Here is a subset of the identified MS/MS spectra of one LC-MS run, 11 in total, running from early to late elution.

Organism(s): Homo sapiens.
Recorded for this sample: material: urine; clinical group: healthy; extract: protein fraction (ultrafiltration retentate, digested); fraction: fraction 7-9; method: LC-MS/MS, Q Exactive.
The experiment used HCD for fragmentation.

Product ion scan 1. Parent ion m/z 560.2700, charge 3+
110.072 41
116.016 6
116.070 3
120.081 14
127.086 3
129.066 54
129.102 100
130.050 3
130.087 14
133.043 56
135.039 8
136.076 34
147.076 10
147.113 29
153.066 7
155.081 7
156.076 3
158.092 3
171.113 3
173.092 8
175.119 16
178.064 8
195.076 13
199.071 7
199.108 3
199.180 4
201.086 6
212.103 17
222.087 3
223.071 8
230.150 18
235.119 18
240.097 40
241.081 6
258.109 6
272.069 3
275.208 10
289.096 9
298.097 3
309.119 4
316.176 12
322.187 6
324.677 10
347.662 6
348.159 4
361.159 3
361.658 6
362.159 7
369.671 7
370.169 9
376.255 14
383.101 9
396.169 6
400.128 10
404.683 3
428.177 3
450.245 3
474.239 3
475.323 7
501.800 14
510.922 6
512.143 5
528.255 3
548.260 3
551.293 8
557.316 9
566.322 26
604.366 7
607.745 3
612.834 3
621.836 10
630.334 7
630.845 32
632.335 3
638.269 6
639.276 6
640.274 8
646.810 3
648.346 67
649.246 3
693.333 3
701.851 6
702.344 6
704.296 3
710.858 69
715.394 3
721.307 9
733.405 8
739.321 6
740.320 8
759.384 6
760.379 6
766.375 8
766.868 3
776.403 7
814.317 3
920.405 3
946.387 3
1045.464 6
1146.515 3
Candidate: EQC[+57.0215]EERIEEVTKK via the M+1 peak
Certainty: 85%
Other possibilities: another sequence or form (15%)
Monoisotopic mass: 1676.8039 Da
From protein: Golgi membrane protein 1 (GOLM1, Q8NBJ4)
Species: Homo sapiens
Marked peaks:
- y1-H2O, 129.10
- y11(2+), 710.86
- immonium C(cam), 133.04
- b2-H2O, 240.10
- y10(2+), 630.85
- y1, 147.11
- y9(2+), 566.32
- y3, 376.26
- y8(2+), 501.80
- y1-NH3, 130.09
- y2, 275.21
- b3-H2O, 400.13
- y10-H2O(2+), 621.84
- y9-H2O(2+), 557.32
- y12-NH3(2+), 766.38
- y6, 733.41
- y5, 604.37
- y4, 475.32
- y11-NH3(2+), 702.34
- y11-H2O(2+), 701.85
- b2-NH3, 241.08
- b2, 258.11
- b6-H2O, 814.32
- y11(3+), 474.24
- y6-H2O, 715.39

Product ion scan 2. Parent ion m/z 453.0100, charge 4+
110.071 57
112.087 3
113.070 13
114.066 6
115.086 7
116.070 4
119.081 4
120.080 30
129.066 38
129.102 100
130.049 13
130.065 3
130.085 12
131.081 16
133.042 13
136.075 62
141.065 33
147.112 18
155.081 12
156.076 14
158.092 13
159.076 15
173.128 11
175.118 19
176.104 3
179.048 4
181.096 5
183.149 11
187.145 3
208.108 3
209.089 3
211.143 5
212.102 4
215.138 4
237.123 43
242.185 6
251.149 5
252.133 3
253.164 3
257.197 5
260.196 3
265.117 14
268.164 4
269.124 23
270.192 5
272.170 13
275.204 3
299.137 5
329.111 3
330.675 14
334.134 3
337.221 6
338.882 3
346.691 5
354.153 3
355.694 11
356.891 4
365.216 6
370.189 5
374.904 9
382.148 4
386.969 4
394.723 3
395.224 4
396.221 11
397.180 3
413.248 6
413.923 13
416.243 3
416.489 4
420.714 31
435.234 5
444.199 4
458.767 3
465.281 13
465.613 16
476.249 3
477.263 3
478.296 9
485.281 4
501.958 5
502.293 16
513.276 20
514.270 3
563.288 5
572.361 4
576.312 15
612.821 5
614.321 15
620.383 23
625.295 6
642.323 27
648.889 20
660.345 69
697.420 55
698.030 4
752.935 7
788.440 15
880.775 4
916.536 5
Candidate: GAGTQPGPLLKKPYQPR via the M+1 peak
Certainty: 90%
Other possibilities: none found
Monoisotopic mass: 1807.0105 Da
From protein: Inter-alpha-trypsin inhibitor heavy chain H5 (ITIH5, Q86UX2)
Species: Homo sapiens
Marked peaks:
- y5, 660.35
- immonium Y, 136.08
- y12(2+), 697.42
- b2, 129.07
- b4-H2O, 269.12
- y10(2+), 620.38
- y11(2+), 648.89
- y1, 175.12
- y12(3+) isotope, 465.61
- y6, 788.44
- y5(2+), 330.68
- y2, 272.17
- y10(3+), 413.92
- a3, 158.09
- y12(3+), 465.28
- y13-NH3(2+), 752.94
- int. PGPL, 365.22
- y7, 916.54
- y4, 563.29
- int. GPL, 268.16
- y6(2+) isotope, 395.22
- y6(2+), 394.72
- y7(2+), 458.77
- b5-H2O, 397.18
- int. PGP, 252.13
- immonium R-NH3, 112.09

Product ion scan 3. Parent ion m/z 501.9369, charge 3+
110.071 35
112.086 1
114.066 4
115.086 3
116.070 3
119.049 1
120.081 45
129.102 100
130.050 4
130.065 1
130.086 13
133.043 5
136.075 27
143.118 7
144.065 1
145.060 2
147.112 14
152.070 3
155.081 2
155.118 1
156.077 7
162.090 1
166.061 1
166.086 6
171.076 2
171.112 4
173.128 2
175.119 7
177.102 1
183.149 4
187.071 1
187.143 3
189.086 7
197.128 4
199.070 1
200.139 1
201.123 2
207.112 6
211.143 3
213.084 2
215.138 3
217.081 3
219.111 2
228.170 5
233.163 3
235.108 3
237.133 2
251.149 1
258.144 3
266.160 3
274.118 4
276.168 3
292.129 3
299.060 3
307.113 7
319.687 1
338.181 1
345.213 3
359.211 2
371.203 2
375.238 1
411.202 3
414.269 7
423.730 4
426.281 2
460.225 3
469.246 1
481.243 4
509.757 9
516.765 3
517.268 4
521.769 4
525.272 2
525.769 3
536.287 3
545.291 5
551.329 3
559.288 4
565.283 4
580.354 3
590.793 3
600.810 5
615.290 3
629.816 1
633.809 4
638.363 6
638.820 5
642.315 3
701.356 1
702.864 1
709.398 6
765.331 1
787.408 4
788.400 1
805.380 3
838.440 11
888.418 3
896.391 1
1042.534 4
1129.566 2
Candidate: VKFSGFEASHGPIK
Certainty: 99%
Other possibilities: none found
Monoisotopic mass: 1502.7882 Da
From protein: Receptor-type tyrosine-protein phosphatase eta (PTPRJ, Q12913)
Species: Homo sapiens
Marked peaks:
- y1-H2O, 129.10
- immonium F, 120.08
- immonium H, 110.07
- y1, 147.11
- y1-NH3, 130.09
- y8, 838.44
- y4, 414.27
- y7, 709.40
- y6, 638.36
- b2, 228.17
- y12(2+), 638.82
- y10, 1042.53
- y11(2+), 565.28
- y10(2+), 521.77
- int. FSG-H2O, 274.12
- y5(2+), 276.17
- y5, 551.33
- int. FSG, 292.13
- b2-NH3, 211.14
- y11, 1129.57
- y13(2+), 702.86
- b3, 375.24
- y6(2+), 319.69
- y12-H2O(2+), 629.82

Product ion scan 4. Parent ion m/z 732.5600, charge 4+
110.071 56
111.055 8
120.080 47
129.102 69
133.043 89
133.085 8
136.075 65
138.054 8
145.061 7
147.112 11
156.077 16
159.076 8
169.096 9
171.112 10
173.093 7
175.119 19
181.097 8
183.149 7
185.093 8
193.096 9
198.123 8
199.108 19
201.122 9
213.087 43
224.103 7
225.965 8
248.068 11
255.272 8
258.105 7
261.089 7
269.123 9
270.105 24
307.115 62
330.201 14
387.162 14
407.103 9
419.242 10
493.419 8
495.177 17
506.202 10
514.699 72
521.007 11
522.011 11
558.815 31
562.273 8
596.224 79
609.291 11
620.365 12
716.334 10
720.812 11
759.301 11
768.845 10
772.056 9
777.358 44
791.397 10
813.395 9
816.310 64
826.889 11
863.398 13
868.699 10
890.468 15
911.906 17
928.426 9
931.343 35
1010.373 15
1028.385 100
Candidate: LPAHTVGDVKC[+57.0215]DMEVSC[+57.0215]PDGYTC[+57.0215]C[+57.0215]R
Certainty: 99%
Other possibilities: none found
Monoisotopic mass: 2926.2176 Da
From protein: Progranulin (GRN, P28799)
Species: Homo sapiens
Marked peaks:
- y8, 1028.39
- immonium C(cam), 133.04
- y4, 596.22
- y8(2+), 514.70
- immonium Y, 136.08
- y6, 816.31
- immonium H, 110.07
- b14(2+), 777.36
- int. PD, 213.09
- y7, 931.34
- int. PDG, 270.11
- y1, 175.12
- y3, 495.18
- y8-H2O, 1010.37
- b9, 890.47
- y5, 759.30
- b15(2+), 826.89
- int. SC[+57.0215], 248.07
- b14-NH3(2+), 768.85
- b8, 791.40
- b4, 419.24
- int. PA, 169.10
- int. C[+57.0215]DM, 407.10
- b4-H2O(2+), 201.12
- int. PD-CO, 185.09
- a2, 183.15
- int. ME, 261.09

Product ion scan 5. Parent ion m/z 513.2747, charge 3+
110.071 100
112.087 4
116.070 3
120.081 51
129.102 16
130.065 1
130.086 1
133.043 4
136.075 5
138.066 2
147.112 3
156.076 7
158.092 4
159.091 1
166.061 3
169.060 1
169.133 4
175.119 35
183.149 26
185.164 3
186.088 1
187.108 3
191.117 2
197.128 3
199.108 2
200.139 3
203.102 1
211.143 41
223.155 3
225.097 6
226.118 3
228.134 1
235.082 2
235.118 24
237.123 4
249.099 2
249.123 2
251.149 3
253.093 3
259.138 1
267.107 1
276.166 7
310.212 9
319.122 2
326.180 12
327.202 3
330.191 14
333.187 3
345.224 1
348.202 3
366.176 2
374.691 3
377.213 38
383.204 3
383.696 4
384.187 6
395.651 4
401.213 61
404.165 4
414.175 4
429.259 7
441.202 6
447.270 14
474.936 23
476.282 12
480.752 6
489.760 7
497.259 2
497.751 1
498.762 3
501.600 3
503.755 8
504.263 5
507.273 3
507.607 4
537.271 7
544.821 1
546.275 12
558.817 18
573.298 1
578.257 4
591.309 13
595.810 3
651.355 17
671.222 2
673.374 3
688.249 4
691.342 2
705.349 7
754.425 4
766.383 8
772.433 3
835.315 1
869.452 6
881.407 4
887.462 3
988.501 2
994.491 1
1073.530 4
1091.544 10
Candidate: HPLVPLDN[+0.9840]HIPER
Certainty: 99%
Other possibilities: none found
Monoisotopic mass: 1536.8049 Da
From protein: Syndecan-4 (SDC4, P31431)
Species: Homo sapiens
Marked peaks:
- immonium H, 110.07
- y3, 401.21
- int. PL, 211.14
- y1, 175.12
- int. PL-CO, 183.15
- b2, 235.12
- y5, 651.36
- b4, 447.27
- b3-H2O, 330.19
- y9(2+), 546.28
- y5(2+), 326.18
- y9, 1091.54
- int. PLV, 310.21
- y6, 766.38
- b9-H2O(2+), 503.76
- b4-H2O, 429.26
- y9-H2O(2+), 537.27
- int. N[+0.9840]H-CO, 225.10
- b8-H2O, 869.45
- y3-NH3, 384.19
- b7-H2O, 754.43
- y9-H2O, 1073.53
- y1-NH3, 158.09
- int. VP-CO, 169.13
- prec-H2O(3+) isotope, 507.61
- y7, 881.41
- int. PLDN[+0.9840]H, 578.26
- y6(2+), 383.70
- immonium R-NH3, 112.09
- int. N[+0.9840]H, 253.09
- prec-H2O(3+), 507.27
- int. HI, 251.15
- y6-H2O(2+), 374.69
- int. VP, 197.13
- y3-H2O, 383.20
- b7, 772.43
- b8, 887.46
- b3, 348.20
- y10(2+), 595.81
- int. HI-CO, 223.16
- int. PLDN[+0.9840]HI, 691.34
- int. N[+0.9840]HI, 366.18
- y8, 994.49
- y8(2+), 497.75

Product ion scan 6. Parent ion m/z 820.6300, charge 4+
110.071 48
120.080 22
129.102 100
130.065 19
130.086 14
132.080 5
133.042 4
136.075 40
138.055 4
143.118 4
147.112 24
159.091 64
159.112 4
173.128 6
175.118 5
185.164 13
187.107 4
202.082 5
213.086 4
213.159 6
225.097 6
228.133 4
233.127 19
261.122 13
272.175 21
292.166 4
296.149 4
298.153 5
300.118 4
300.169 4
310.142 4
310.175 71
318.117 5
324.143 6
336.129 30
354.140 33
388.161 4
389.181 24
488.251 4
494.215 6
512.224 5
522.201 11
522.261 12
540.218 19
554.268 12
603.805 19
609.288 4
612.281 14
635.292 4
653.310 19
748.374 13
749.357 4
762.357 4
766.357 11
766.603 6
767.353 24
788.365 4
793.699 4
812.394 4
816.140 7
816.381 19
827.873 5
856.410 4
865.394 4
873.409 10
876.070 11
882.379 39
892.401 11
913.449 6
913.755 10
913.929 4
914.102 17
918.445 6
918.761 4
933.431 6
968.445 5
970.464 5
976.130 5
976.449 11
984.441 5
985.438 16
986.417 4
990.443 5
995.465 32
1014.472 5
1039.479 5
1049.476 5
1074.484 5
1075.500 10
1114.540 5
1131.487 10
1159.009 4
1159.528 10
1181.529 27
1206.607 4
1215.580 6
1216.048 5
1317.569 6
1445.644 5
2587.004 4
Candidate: ESHWIGLTDSERENEWKWLDGTSPDYK via the M+1 peak
Certainty: 90%
Other possibilities: none found
Monoisotopic mass: 3277.4952 Da
From protein: Collectin-12 (COLEC12, Q5KU26)
Species: Homo sapiens
Marked peaks:
- y1-H2O, 129.10
- y2, 310.18
- immonium W, 159.09
- immonium H, 110.07
- immonium Y, 136.08
- y8, 882.38
- b3, 354.14
- y9, 995.47
- b3-H2O, 336.13
- y10, 1181.53
- y7, 767.35
- y1, 147.11
- int. WI-CO, 272.18
- b5, 653.31
- b4, 540.22
- b16(2+), 985.44
- y1-NH3, 130.09
- y12(2+), 748.37
- y4, 522.26
- y22(3+), 876.07
- b4-H2O, 522.20
- y25(4+), 766.36
- b15(2+), 892.40
- y23(3+), 913.76
- int. SH, 225.10
- y25(4+) isotope, 766.60
- int. HW, 324.14
- b17(2+), 1049.48
- b25(3+), 990.44
- b9, 1039.48
- a4, 512.22
- b14(2+), 827.87
- b5-H2O, 635.29
- int. HW-CO, 296.15
- int. PD, 213.09
- y5, 609.29
- y2-H2O, 292.17
- int. WI, 300.17
- int. SPD, 300.12

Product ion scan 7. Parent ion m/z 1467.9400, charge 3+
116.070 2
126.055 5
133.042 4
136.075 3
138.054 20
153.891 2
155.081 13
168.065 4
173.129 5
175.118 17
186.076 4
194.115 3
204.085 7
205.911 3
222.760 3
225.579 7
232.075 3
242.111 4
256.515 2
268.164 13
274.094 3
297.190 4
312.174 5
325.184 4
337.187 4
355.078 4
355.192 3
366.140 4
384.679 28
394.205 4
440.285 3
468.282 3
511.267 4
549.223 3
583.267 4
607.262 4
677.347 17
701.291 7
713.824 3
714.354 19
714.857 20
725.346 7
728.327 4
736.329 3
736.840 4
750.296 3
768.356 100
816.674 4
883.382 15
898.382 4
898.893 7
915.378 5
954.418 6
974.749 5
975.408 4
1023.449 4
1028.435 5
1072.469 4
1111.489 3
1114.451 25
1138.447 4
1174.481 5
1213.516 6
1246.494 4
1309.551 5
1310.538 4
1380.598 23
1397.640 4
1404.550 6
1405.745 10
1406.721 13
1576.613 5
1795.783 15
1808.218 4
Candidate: [+42.0106]-GYRGDGWHC[+57.0215]EC[+57.0215]SPGSC[+57.0215]GPGLDC[+57.0215]VPEGDALVC[+57.0215]ADPC[+57.0215]QAHR
Certainty: 90%
Other possibilities: none found
Monoisotopic mass: 4400.7609 Da
From protein: Uromodulin (UMOD, P07911)
Species: Homo sapiens
Marked peaks:
- y6, 768.36
- y6(2+), 384.68
- y9, 1114.45
- y12-NH3, 1380.60
- y1, 175.12
- y16, 1795.78
- y7, 883.38
- int. PGL, 268.16
- int. PG, 155.08
- y8, 954.42
- y10, 1213.52
- y2, 312.17
- int. GPGL, 325.18
- y4, 511.27
- y10(2+), 607.26
- immonium C(cam), 133.04
- y12, 1397.64
- int. PEGDAL, 583.27
- int. SPG, 242.11
- immonium Y, 136.08
- int. C[+57.0215]A, 232.08

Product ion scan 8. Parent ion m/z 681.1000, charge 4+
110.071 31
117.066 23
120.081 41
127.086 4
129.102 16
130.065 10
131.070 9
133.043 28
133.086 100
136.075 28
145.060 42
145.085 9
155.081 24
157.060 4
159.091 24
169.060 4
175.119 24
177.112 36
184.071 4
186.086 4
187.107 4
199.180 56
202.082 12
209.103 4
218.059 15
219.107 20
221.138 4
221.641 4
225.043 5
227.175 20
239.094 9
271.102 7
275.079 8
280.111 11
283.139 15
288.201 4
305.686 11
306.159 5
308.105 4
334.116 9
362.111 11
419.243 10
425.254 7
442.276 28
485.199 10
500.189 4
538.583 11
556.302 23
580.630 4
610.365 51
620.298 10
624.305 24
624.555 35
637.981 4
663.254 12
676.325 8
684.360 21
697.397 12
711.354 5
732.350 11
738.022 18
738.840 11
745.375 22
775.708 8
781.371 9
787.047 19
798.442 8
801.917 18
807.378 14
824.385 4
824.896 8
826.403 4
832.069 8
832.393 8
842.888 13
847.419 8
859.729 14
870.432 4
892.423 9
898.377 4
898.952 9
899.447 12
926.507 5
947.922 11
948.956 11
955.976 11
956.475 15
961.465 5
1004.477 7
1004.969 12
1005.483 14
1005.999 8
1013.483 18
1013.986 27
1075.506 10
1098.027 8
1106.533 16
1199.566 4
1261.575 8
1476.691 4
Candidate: LLPGQSDLLVAHNTWNNYQHMLR via the M+1 peak
Certainty: 90%
Other possibilities: none found
Monoisotopic mass: 2719.3653 Da
From protein: Putative phospholipase B-like 2 (PLBD2, Q8NHP8)
Species: Homo sapiens
Marked peaks:
- a2, 199.18
- y21(4+) isotope, 624.56
- immonium H, 110.07
- immonium Y, 136.08
- y21(4+), 624.31
- y1, 175.12
- immonium W, 159.09
- y4, 556.30
- y5, 684.36
- b2, 227.18
- y18(3+), 738.02
- y18(2+), 1106.53
- int. PGQ, 283.14
- y12(2+), 807.38
- y13(2+), 842.89
- y11(2+), 738.84
- y15(2+), 948.96
- y12(3+), 538.58
- int. PGQSD, 485.20
- y8, 1075.51
- y3, 419.24
- y14(2+), 892.42
- y6, 847.42
- y21(3+), 832.07
- y9, 1261.58
- y18-NH3(2+), 1098.03
- y7, 961.47
- b7, 711.35
- y2, 288.20
- y11, 1476.69

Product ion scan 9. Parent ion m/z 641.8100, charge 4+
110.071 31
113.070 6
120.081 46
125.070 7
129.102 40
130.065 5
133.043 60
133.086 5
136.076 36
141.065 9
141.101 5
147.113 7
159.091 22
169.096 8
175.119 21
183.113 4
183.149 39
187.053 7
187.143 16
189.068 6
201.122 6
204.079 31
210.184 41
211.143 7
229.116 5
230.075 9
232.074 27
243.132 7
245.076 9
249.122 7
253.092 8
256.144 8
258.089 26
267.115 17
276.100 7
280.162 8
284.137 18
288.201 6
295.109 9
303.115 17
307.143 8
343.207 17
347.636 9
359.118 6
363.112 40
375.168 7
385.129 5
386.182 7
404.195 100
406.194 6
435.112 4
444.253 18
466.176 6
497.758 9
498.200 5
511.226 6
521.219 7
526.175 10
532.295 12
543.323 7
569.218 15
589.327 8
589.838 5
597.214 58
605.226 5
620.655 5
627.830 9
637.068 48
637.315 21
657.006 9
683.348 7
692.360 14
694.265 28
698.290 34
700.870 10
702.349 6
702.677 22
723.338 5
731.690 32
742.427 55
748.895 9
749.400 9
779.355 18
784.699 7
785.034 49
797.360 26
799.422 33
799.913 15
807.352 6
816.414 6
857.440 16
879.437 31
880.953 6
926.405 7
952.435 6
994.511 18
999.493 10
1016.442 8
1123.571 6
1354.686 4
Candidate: C[+57.0215]AMYAPIC[+57.0215]TLEFLHDPIKPC[+57.0215]K
Certainty: 99%
Other possibilities: none found
Monoisotopic mass: 2563.2096 Da
From protein: Secreted frizzled-related protein 4 (SFRP4, Q6FHJ7)
Species: Homo sapiens
Marked peaks:
- y3, 404.20
- a1, 133.04
- b5, 597.21
- y6, 742.43
- immonium F, 120.08
- y1-H2O, 129.10
- b3, 363.11
- int. PI-CO, 183.15
- immonium Y, 136.08
- y13(2+), 799.42
- immonium H, 110.07
- a2, 204.08
- y14(2+), 879.44
- b6, 694.27
- b2, 232.07
- int. PC[+57.0215], 258.09
- prec-H2O(4+), 637.32
- a7, 779.36
- y8, 994.51
- int. MY-CO, 267.12
- y7, 857.44
- a5, 569.22
- y11(2+), 692.36
- y4, 532.30
- b4, 526.18
- y12(2+) isotope, 749.40
- int. MY, 295.11
- y10(2+), 627.83
- y8(2+), 497.76
- y12(2+), 748.90
- int. HD, 253.09
- int. AP, 169.10
- y2, 307.14
- y3-H2O, 386.18
- int. PI, 211.14
- int. IC[+57.0215]T, 375.17
- y1, 147.11
- int. LE, 243.13
- y11-H2O(2+), 683.35
- b7, 807.35
- int. AP-CO, 141.10

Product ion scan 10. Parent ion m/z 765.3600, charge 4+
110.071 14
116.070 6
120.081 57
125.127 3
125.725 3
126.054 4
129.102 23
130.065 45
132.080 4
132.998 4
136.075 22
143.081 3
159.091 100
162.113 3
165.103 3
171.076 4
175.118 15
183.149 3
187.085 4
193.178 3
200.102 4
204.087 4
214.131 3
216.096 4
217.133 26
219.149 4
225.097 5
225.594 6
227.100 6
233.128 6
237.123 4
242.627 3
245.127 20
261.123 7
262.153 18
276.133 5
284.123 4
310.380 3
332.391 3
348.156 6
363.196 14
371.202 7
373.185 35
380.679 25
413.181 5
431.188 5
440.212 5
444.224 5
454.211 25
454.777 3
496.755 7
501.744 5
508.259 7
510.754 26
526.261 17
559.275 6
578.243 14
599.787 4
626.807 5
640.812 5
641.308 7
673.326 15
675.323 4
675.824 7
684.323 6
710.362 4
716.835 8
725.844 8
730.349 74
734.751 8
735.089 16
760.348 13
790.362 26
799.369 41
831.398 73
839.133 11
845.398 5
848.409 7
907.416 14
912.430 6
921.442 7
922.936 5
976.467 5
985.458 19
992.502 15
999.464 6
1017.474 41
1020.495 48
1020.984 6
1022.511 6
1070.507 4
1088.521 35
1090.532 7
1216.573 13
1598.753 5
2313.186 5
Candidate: VRDHHDFLPYSTEPFQAWTGFYTSR via the M+1 peak
Certainty: 90%
Other possibilities: none found
Monoisotopic mass: 3056.4206 Da
From protein: Epididymis-specific alpha-mannosidase (MAN2B2, Q9Y2E5)
Species: Homo sapiens
Marked peaks:
- immonium W, 159.09
- y6, 730.35
- y7, 831.40
- b2-NH3(2+), 120.08
- b8, 1020.50
- b13(2+), 799.37
- y8, 1017.47
- y9, 1088.52
- b9(3+), 373.19
- b13-H2O(2+), 790.36
- b8(2+), 510.75
- b7(2+), 454.21
- b6(2+), 380.68
- immonium Y, 136.08
- y2-NH3, 245.13
- b16(2+), 985.46
- y2, 262.15
- y4, 526.26
- a8, 992.50
- y5, 673.33
- y1, 175.12
- y3, 363.20
- immonium H, 110.07
- b7, 907.42
- int. PYSTE, 578.24
- y10, 1216.57
- b6, 760.35
- b12-H2O(2+), 725.84
- b4, 508.26
- b15(2+), 921.44
- b3, 371.20
- b11-NH3(2+), 675.82
- int. PY, 261.12
- b17(2+), 1020.98
- b9(2+), 559.28
- b15-H2O(2+), 912.43
- int. PY-CO, 233.13
- b11(2+), 684.32
- y8-H2O, 999.46
- int. PYS, 348.16
- int. EP, 227.10
- int. PFQA, 444.22
- b10(2+), 640.81
- int. FQ, 276.13
- b16-H2O(2+), 976.47
- b8-H2O(2+), 501.74
- int. QA, 200.10
- b11-H2O(2+), 675.32
- y9-H2O, 1070.51
- y10-H2O(2+), 599.79

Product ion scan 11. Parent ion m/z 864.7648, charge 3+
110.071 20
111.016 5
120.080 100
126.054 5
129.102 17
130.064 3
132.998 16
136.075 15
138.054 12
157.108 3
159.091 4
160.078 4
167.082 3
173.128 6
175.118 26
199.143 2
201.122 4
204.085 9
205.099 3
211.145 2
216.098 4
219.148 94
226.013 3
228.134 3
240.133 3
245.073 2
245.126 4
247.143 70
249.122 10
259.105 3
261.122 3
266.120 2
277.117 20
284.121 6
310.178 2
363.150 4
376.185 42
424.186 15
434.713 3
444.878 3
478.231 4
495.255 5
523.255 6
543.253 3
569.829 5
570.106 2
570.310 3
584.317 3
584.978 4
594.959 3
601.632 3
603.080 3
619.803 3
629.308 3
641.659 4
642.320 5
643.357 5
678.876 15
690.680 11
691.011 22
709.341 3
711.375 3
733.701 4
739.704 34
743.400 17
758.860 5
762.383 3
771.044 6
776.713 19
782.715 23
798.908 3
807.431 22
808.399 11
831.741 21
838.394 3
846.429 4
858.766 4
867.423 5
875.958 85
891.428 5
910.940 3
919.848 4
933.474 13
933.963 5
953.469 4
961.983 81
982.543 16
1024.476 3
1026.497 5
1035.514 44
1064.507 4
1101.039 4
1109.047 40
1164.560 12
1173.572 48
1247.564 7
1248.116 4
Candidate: VFEFFGDHQEAFRPGAIVSPWR
Certainty: 99%
Other possibilities: none found
Monoisotopic mass: 2591.2710 Da
From protein: Natural cytotoxicity triggering receptor 3 ligand 1 (NCR3LG1, Q68D85)
Species: Homo sapiens
Marked peaks:
- immonium F, 120.08
- a2, 219.15
- y15(2+), 875.96
- y17(2+), 961.98
- b2, 247.14
- y20(2+), 1173.57
- y18(2+), 1035.51
- b3, 376.19
- y19(2+), 1109.05
- y19(3+), 739.70
- y1, 175.12
- y20(3+), 782.72
- y14(2+), 807.43
- y21(3+), 831.74
- immonium H, 110.07
- int. FE, 277.12
- y13(2+), 743.40
- y9, 982.54
- y12(2+), 678.88
- int. FEF, 424.19
- y16(2+), 933.47
- y20-H2O(2+), 1164.56
- int. FE-CO, 249.12
- b4, 523.26
- y11(2+), 643.36
- y10(2+), 569.83
- a4, 495.26
- y17-NH3(2+), 953.47
- prec-H2O(3+), 858.77
- immonium W, 159.09
- y14-NH3(2+), 798.91
- b6-H2O, 709.34
- y1-H2O, 157.11
- int. FE-H2O, 259.11